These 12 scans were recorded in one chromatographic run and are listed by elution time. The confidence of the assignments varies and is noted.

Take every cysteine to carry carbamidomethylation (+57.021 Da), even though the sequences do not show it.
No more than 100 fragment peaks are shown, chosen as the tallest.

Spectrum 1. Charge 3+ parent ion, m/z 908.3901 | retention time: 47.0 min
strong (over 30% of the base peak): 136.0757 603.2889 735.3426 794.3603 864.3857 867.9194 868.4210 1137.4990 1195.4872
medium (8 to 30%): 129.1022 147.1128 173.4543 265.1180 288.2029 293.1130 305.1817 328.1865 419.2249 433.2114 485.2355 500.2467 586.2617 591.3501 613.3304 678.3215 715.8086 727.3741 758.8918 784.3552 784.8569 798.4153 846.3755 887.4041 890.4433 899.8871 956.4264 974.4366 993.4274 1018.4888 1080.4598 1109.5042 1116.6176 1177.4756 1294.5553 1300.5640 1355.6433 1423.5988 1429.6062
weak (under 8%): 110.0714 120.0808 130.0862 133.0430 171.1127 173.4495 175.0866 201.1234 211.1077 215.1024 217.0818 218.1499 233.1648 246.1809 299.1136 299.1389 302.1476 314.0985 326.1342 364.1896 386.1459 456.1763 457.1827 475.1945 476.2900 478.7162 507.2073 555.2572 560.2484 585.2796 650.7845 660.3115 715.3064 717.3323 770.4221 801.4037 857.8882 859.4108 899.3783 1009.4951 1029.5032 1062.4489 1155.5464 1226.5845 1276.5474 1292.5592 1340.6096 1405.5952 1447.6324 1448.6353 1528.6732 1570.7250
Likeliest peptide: IRDDINCSYYEVDSEEGGW(ox)NSAK
Confidence: fair
Peak identities:
147.1128  y1
218.1499  y2
305.1817  y3
419.2249  y4
678.3215  y6
735.3426  y7
864.3857  y8
993.4274  y9
1080.4598  y10
1195.4872  y11
1294.5553  y12
1423.5988  y13
500.2467  b4
613.3304  b5
727.3741  b6
364.1896  b6^2
887.4041  b7
974.4366  b8
1137.4990  b9
1300.5640  b10
650.7845  b10^2
1429.6062  b11
715.3064  b11^2
1528.6732  b12
129.1022  y1-H2O
130.0862  y1-NH3
201.1234  y2-NH3
603.2889  y5-H2O
302.1476  y5-H2O^2
660.3115  y6-H2O
717.3323  y7-H2O
846.3755  y8-H2O
1062.4489  y10-H2O
1177.4756  y11-H2O
1276.5474  y12-H2O
1405.5952  y13-H2O
956.4264  b8-H2O
478.7162  b8-H2O^2
560.2484  b9-H2O^2
859.4108  a7
1109.5042  a9
215.1024  VD internal
217.0818  SE internal
265.1180  YE-CO internal
293.1130  YE internal
456.1763  YYE internal
475.1945  INCS internal
507.2073  YEVD internal
133.0430  imm. C(cam)
136.0757  imm. Y
715.8086  b11^2 iso1

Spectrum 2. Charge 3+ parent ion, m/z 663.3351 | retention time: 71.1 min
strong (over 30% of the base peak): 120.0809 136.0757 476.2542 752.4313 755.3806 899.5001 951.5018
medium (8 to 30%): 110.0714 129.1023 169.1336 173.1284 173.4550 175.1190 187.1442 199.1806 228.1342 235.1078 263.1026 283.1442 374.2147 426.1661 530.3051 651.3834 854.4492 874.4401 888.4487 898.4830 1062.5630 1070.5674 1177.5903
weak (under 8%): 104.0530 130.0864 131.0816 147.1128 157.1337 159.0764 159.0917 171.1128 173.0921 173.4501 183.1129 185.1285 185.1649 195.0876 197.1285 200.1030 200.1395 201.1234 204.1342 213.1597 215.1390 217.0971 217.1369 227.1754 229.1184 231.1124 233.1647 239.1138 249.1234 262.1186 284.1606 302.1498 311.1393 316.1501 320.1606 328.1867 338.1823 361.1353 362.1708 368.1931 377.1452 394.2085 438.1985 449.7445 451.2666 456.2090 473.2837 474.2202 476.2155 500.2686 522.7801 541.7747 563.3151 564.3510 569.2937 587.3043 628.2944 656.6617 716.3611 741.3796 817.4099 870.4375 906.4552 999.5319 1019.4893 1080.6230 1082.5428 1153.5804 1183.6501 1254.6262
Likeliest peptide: GTSDLLFTAMPVN(-nh3)GAGVAQR
Confidence: fair
Peak identities:
175.1190  y1
374.2147  y3
473.2837  y4
530.3051  y5
755.3806  y8
854.4492  y9
951.5018  y10
476.2542  y10^2
1082.5428  y11
541.7747  y11^2
1153.5804  y12
1254.6262  y13
159.0764  b2
361.1353  b4
474.2202  b5
587.3043  b6
906.4552  b9
456.2090  b5-H2O
569.2937  b6-H2O
716.3611  b7-H2O
817.4099  b8-H2O
888.4487  b9-H2O
1019.4893  b10-H2O
131.0816  a2
169.1336  PV-CO internal
171.1128  VA internal
173.0921  TA internal
197.1285  PV internal
199.1806  LL-CO internal
200.1030  AQ internal
201.1234  DL-CO internal
227.1754  LL internal
228.1342  AGV internal
229.1184  DL internal
231.1124  FT-H2O internal
249.1234  FT internal
302.1498  FTA-H2O internal
316.1501  SDL internal
320.1606  FTA internal
104.0530  imm. M
120.0809  imm. F

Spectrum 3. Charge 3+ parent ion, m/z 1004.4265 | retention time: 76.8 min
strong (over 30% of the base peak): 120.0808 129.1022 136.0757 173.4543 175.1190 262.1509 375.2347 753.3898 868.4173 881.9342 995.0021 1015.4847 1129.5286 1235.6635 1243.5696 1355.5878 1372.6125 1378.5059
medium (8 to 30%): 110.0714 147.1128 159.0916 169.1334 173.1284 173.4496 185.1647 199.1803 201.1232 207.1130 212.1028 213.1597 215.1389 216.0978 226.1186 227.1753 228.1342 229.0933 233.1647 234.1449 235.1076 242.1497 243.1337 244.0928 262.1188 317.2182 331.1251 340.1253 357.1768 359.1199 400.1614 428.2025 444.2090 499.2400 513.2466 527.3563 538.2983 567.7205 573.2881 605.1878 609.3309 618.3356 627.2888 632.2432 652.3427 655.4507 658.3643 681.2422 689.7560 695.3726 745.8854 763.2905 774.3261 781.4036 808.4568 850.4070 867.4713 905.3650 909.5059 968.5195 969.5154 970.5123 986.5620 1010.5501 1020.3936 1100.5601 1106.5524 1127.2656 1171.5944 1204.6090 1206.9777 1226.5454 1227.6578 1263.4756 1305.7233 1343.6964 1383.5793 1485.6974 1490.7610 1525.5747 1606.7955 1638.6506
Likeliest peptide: DFHLNM(ox)MDNEDFIENNFDTNYLSR selected as M+1
Confidence: good
Peak identities:
175.1190  y1
262.1509  y2
375.2347  y3
538.2983  y4
652.3427  y5
753.3898  y6
868.4173  y7
1015.4847  y8
1129.5286  y9
1243.5696  y10
1372.6125  y11
1485.6974  y12
400.1614  b3
513.2466  b4
627.2888  b5
774.3261  b6
905.3650  b7
1020.3936  b8
567.7205  b9^2
1263.4756  b10
632.2432  b10^2
1378.5059  b11
689.7560  b11^2
1525.5747  b12
763.2905  b12^2
1638.6506  b13
850.4070  y7-H2O
499.2400  y8-H2O^2
1226.5454  y10-NH3
1355.5878  y11-NH3
681.2422  b11-NH3^2
235.1076  a2
173.1284  LS-CO internal
201.1232  LS internal
215.1389  IE-CO internal
216.0978  TN internal
228.1342  LN internal
229.0933  NN internal
243.1337  IE internal
244.0928  NE internal
262.1188  NF internal
331.1251  DTN internal
357.1768  IEN internal
359.1199  DNE internal
110.0714  imm. H
120.0808  imm. F
136.0757  imm. Y

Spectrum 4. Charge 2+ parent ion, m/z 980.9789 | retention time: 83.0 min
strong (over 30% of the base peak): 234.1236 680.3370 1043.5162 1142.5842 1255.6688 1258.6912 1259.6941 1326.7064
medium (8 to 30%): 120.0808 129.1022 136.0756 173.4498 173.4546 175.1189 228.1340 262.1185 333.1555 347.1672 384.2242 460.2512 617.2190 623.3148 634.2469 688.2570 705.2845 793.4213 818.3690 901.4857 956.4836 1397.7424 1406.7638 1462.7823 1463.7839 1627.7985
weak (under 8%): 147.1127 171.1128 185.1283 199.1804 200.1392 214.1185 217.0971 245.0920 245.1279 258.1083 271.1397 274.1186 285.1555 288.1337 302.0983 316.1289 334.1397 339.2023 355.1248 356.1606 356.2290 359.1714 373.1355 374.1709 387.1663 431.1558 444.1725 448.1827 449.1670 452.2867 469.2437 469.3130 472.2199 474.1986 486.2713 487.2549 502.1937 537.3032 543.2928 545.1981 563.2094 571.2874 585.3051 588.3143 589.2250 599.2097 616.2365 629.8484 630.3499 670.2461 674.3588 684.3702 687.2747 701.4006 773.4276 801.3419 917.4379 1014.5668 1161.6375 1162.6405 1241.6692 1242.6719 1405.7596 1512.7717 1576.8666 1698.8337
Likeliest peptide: NFADDAAIVSYIGYIGDR selected as M+1
Confidence: firm
Peak identities:
175.1189  y1
347.1672  y3
460.2512  y4
623.3148  y5
680.3370  y6
793.4213  y7
956.4836  y8
1043.5162  y9
1142.5842  y10
1255.6688  y11
1326.7064  y12
1397.7424  y13
1512.7717  y14
1627.7985  y15
1698.8337  y16
262.1185  b2
333.1555  b3
448.1827  b4
563.2094  b5
634.2469  b6
705.2845  b7
818.3690  b8
917.4379  b9
245.0920  b2-NH3
316.1289  b3-NH3
431.1558  b4-NH3
545.1981  b5-H2O
616.2365  b6-H2O
617.2190  b6-NH3
687.2747  b7-H2O
688.2570  b7-NH3
801.3419  b8-NH3
234.1236  a2
171.1128  IG internal
185.1283  AI internal
258.1083  DAA internal
302.0983  ADD internal
334.1397  FAD internal
373.1355  ADDA internal
449.1670  FADD internal
120.0808  imm. F
136.0756  imm. Y

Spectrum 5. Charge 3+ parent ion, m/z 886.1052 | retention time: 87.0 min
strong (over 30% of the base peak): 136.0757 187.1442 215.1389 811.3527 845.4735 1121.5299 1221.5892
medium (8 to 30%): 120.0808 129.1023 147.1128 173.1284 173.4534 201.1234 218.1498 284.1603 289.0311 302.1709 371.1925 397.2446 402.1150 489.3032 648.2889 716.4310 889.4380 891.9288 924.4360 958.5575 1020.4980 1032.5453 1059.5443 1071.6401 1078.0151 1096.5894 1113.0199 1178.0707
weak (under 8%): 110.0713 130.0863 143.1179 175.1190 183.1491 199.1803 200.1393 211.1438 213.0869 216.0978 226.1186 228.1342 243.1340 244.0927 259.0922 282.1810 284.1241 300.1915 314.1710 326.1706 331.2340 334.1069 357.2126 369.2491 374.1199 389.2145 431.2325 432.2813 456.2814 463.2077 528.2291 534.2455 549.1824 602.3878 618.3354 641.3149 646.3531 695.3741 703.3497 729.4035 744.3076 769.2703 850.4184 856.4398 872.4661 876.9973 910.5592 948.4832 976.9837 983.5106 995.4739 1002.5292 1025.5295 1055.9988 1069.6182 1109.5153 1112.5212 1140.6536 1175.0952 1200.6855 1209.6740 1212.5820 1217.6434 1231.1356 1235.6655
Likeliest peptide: TLSISDSGIGMNEEELIENLGTIAK with a sodium ion in place of a proton (+21.982 Da) (unlocalised)
Confidence: good
Peak identities:
147.1128  y1
218.1498  y2
331.2340  y3
432.2813  y4
489.3032  y5
602.3878  y6
716.4310  y7
845.4735  y8
958.5575  y9
1071.6401  y10
1200.6855  y11
891.9288  y16^2
976.9837  y18^2
1020.4980  y19^2
1078.0151  y20^2
1121.5299  y21^2
1178.0707  y22^2
1221.5892  y23^2
215.1389  b2
302.1709  b3
129.1023  y1-H2O
130.0863  y1-NH3
200.1393  y2-H2O
201.1234  y2-NH3
1112.5212  y21-H2O^2
1113.0199  y21-NH3^2
1212.5820  y23-H2O^2
284.1603  b3-H2O
397.2446  b4-H2O
856.4398  b9-H2O
187.1442  a2
216.0978  EN-CO internal
228.1342  NL internal
243.1340  EL internal
244.0927  EN internal
259.0922  EE internal

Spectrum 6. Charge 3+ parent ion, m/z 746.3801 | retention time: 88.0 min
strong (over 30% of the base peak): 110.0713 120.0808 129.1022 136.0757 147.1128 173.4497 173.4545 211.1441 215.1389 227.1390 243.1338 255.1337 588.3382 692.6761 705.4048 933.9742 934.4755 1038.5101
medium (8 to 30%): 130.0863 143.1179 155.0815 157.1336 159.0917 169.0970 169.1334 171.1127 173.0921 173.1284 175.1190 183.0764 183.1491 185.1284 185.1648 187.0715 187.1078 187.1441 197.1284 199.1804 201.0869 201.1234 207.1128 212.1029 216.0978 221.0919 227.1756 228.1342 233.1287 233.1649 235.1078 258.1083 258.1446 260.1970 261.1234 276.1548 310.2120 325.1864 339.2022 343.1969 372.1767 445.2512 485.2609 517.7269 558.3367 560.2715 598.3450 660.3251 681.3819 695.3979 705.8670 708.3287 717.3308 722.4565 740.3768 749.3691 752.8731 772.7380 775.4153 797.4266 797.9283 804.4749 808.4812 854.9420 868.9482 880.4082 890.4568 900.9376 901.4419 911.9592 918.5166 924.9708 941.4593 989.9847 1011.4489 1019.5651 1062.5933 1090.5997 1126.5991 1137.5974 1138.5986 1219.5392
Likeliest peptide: EAGISADAIPAIATNVFLAAQR with a calcium ion in place of two protons (+37.947 Da) (unlocalised)
Confidence: good
Peak identities:
175.1190  y1
445.2512  y4
558.3367  y5
705.4048  y6
804.4749  y7
918.5166  y8
1019.5651  y9
1090.5997  y10
854.9420  y16^2
890.4568  y17^2
933.9742  y18^2
201.0869  b2
258.1083  b3
924.9708  y18-H2O^2
183.0764  b2-H2O
173.0921  a2
740.3768  parent-H2O^3
258.1446  GIS internal
120.0808  imm. F
934.4755  y18^2 iso1

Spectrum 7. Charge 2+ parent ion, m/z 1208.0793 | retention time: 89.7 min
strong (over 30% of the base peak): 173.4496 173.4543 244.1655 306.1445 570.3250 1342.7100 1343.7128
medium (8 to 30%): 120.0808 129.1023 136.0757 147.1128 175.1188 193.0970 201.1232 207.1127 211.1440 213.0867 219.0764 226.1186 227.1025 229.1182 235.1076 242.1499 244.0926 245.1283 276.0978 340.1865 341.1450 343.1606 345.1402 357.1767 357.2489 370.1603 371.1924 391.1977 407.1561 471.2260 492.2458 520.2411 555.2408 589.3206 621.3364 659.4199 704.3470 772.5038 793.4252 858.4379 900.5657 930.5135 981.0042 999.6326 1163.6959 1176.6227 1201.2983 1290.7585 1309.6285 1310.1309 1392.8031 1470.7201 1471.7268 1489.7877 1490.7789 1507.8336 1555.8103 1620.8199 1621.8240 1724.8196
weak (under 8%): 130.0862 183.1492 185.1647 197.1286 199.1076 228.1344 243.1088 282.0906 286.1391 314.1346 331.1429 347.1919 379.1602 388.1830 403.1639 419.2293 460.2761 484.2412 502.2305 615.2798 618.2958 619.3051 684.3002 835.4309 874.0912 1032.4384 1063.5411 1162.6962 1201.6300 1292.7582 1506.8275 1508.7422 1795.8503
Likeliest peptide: EGGYIVASETCALDLVDAEFVR selected as M+1
Confidence: good
Peak identities:
175.1188  y1
621.3364  y5
835.4309  y7
1063.5411  y9
1176.6227  y10
704.3470  y12^2
1508.7422  y13
1724.8196  y15
1795.8503  y16
244.0926  b3
407.1561  b4
520.2411  b5
619.3051  b6
502.2305  b5-H2O
379.1602  a4
492.2458  a5
120.0808  imm. F
136.0757  imm. Y

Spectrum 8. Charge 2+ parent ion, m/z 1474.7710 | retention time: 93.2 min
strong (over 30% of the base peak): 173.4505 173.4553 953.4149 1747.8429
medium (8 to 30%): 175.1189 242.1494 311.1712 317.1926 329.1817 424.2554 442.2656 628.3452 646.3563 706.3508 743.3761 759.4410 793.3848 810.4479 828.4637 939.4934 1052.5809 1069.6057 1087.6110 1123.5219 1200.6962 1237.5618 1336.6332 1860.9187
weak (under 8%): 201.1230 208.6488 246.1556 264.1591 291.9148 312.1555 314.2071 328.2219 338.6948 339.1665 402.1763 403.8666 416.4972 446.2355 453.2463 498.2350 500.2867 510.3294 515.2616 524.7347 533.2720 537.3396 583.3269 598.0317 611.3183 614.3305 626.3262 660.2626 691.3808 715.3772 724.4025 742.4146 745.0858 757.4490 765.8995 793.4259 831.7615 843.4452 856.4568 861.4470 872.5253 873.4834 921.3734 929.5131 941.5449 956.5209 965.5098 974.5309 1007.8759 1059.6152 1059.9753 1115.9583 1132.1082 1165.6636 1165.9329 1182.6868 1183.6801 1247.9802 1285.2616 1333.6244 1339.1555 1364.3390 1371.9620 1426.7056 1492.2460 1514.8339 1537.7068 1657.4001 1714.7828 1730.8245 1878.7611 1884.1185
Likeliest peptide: IQSILGNFTLLPLSNVNGLCSPYEAAR selected as M+1
Confidence: firm
Peak identities:
175.1189  y1
246.1556  y2
317.1926  y3
446.2355  y4
706.3508  y6
793.3848  y7
953.4149  y8
1123.5219  y10
1237.5618  y11
1336.6332  y12
1537.7068  y14
1747.8429  y16
1860.9187  y17
242.1494  b2
329.1817  b3
442.2656  b4
873.4834  b8
974.5309  b9
1087.6110  b10
1200.6962  b11
1730.8245  y16-NH3
311.1712  b3-H2O
312.1555  b3-NH3
424.2554  b4-H2O
537.3396  b5-H2O
856.4568  b8-NH3
956.5209  b9-H2O
1069.6057  b10-H2O
1182.6868  b11-H2O
1183.6801  b11-NH3
1059.6152  a10
201.1230  SI internal
314.2071  SIL internal
328.2219  TLL internal

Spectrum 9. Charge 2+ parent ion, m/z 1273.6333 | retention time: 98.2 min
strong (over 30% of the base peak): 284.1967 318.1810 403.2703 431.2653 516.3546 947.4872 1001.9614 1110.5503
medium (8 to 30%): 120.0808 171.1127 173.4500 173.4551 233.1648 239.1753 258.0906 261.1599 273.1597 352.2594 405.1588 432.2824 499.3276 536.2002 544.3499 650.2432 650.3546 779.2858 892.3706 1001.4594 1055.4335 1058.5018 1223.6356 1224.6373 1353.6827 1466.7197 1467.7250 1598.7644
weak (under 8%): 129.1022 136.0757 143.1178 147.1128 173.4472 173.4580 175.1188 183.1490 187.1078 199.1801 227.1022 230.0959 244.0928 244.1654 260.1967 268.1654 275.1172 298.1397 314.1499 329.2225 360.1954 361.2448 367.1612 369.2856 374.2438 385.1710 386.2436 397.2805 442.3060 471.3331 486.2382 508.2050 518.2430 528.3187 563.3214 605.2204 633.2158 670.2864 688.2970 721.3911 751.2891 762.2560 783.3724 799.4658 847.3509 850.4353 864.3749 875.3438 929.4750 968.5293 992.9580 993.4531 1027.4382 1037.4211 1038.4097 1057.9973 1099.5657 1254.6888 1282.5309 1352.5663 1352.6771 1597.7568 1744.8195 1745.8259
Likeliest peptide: IGLFIPCFMNELYPEASMATLK selected as M+1
Confidence: firm
Peak identities:
147.1128  y1
260.1967  y2
361.2448  y3
432.2824  y4
563.3214  y5
650.3546  y6
721.3911  y7
850.4353  y8
947.4872  y9
1110.5503  y10
1223.6356  y11
1352.6771  y12
1466.7197  y13
1597.7568  y14
1744.8195  y15
1001.4594  y17^2
1057.9973  y18^2
171.1127  b2
284.1967  b3
431.2653  b4
544.3499  b5
1598.7644  b13
129.1022  y1-H2O
929.4750  y9-H2O
143.1178  a2
403.2703  a4
516.3546  a5
227.1022  PE internal
230.0959  PC-CO internal
233.1648  LF-CO internal
244.0928  NE internal
258.0906  PC internal
261.1599  LF internal
298.1397  PEA internal
318.1810  GLF internal
374.2438  LFI internal
385.1710  PEAS internal
405.1588  PCF internal
518.2430  FIPC internal
536.2002  PCFM internal
650.2432  PCFMN internal
779.2858  PCFMNE internal
120.0808  imm. F
136.0757  imm. Y
1001.9614  y17^2 iso1
1058.5018  y18^2 iso1
1224.6373  y11 iso1
1353.6827  y12 iso1
1467.7250  y13 iso1
1745.8259  y15 iso1

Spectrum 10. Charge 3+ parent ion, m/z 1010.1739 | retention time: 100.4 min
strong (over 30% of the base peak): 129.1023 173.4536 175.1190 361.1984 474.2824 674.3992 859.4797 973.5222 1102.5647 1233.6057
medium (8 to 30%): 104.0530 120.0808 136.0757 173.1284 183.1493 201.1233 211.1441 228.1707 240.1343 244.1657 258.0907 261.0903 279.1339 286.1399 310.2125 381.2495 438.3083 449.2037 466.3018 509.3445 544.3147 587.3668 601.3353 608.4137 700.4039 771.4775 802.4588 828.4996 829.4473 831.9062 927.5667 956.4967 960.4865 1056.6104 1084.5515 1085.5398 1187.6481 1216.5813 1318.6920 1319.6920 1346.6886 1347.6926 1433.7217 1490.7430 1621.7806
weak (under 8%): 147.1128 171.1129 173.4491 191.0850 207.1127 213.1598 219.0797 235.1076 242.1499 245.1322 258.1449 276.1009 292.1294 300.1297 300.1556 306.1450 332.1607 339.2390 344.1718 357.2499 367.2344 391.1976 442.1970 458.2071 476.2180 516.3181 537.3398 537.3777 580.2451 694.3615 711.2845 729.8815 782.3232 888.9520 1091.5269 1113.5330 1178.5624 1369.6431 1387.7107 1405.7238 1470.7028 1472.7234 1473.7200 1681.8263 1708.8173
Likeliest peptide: VKPIVAYGVEMMSMGSLMENGQSLIWR selected as M+2
Confidence: firm
Peak identities:
175.1190  y1
361.1984  y2
474.2824  y3
587.3668  y4
674.3992  y5
802.4588  y6
859.4797  y7
973.5222  y8
1102.5647  y9
1233.6057  y10
1346.6886  y11
1433.7217  y12
1490.7430  y13
1621.7806  y14
1708.8173  y15
228.1707  b2
438.3083  b4
537.3777  b5
608.4137  b6
771.4775  b7
828.4996  b8
927.5667  b9
1056.6104  b10
1187.6481  b11
1318.6920  b12
1405.7238  b13
344.1718  y2-NH3
956.4967  y8-NH3
1084.5515  y9-H2O
1085.5398  y9-NH3
1216.5813  y10-NH3
1472.7234  y13-H2O
1473.7200  y13-NH3
211.1441  b2-NH3
1387.7107  b13-H2O
694.3615  b13-H2O^2
831.9062  b16-H2O^2
171.1129  VA internal
173.1284  SL-CO internal
191.0850  MS-CO internal
201.1233  SL internal
207.1127  AY-CO internal
213.1598  IV internal
219.0797  MS internal
235.1076  AY internal
240.1343  GSL-H2O internal
245.1322  LM internal
258.0907  SMG-H2O internal
258.1449  GSL internal
261.0903  EM internal
276.1009  SMG internal
286.1399  GVE internal
292.1294  AYG internal
300.1297  NGQ internal
310.2125  PIV internal
339.2390  KPI internal
381.2495  PIVA internal
391.1976  VAYG internal
449.2037  YGVE internal
544.3147  PIVAY internal
601.3353  PIVAYG internal
104.0530  imm. M
136.0757  imm. Y
1319.6920  b12 iso1
1347.6926  y11 iso1

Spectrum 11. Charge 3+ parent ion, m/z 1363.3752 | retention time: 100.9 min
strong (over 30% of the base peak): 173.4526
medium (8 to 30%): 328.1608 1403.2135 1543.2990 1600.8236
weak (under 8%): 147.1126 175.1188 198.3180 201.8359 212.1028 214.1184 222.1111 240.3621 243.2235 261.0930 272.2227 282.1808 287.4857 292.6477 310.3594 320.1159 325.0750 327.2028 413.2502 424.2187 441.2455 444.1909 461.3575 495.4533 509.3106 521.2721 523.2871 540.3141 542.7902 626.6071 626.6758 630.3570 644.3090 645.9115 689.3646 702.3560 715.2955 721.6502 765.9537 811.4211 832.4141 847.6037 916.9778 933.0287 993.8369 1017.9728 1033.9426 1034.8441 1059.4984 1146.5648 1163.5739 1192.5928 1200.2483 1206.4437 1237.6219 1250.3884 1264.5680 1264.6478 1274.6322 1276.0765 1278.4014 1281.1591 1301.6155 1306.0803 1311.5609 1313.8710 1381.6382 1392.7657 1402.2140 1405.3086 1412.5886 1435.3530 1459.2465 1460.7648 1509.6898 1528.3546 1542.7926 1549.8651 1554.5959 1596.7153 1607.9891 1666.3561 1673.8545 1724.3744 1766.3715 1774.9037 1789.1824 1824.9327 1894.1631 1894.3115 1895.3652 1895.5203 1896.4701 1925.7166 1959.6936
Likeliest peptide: NVGGIVTTFNPAIGSGLVVASEVVDKLN(deam)GDSMLSDNEVLR
Confidence: fair
Peak identities:
175.1188  y1
630.3570  y5
832.4141  y7
1163.5739  y10
1146.5648  y21^2
1459.2465  y28^2
1543.2990  y30^2
1673.8545  y32^2
1724.3744  y33^2
1774.9037  y34^2
214.1184  b2
328.1608  b4
441.2455  b5
540.3141  b6
1766.3715  y34-NH3^2
424.2187  b5-NH3
523.2871  b6-NH3
413.2502  a5
282.1808  PAI internal
327.2028  VGGI internal

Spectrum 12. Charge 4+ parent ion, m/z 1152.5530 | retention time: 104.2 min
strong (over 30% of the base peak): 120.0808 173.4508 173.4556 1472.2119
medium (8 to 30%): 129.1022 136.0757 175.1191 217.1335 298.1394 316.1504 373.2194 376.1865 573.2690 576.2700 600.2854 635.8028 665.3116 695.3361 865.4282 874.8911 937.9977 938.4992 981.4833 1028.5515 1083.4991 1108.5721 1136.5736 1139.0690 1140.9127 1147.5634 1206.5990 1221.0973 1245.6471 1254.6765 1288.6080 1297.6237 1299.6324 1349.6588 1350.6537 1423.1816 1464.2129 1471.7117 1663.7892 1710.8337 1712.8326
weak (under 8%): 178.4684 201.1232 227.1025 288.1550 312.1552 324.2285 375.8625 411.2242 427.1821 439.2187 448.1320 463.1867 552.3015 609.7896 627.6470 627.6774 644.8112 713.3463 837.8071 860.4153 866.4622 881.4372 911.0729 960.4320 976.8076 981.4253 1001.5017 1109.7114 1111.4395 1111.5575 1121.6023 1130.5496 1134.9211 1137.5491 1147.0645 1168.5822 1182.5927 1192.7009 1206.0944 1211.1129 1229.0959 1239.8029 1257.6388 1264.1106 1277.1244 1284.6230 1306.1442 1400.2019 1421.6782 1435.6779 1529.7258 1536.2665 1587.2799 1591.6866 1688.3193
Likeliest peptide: SDM(ox)LLKPEAESAFLDPFTADSTVVVFCDVFDIYKGELYEK selected as M+2
Confidence: good
Runners-up: SDLM(ox)LKPEAESAFLDPFTADSTVVVFCDVFDIYKGELYEK selected as M+2 (speculative)
The peaks leave doubt about the order of one residue pair.
Peak identities (top candidate):
439.2187  y3
552.3015  y4
866.4622  y7
1257.6388  y10
1206.0944  y20^2
1349.6588  y23^2
1423.1816  y24^2
1471.7117  y25^2
981.4833  y25^3
463.1867  b4
576.2700  b5
1001.5017  b9
1130.5496  b10
1288.6080  b12
644.8112  b12^2
1435.6779  b13
1663.7892  b15
129.1022  y1-H2O
600.2854  b11-H2O^2
635.8028  b12-H2O^2
1147.5634  parent-H2O^4
288.1550  STV internal
298.1394  PEA internal
376.1865  FLD internal
427.1821  PEAE internal
120.0808  imm. F
136.0757  imm. Y
1206.5990  y20^2 iso1
1472.2119  y25^2 iso1

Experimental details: Species in the dataset: Sulfurospirillum multivorans and Sulfurospirillum cavolei NBRC 109482. Cells lysed by bead mill; crude extract run briefly into SDS gel, band excised, reduced, alkylated, trypsin digested, ZipTip desalted; nano-LC C18 90 min gradient, Orbitrap Fusion DDA with HCD. Conditions of this sample: material: cells; extract: crude extract, short SDS gel cleanup. Proteolysis was carried out with trypsin. Instrument: Orbitrap Fusion; fragmentation: HCD.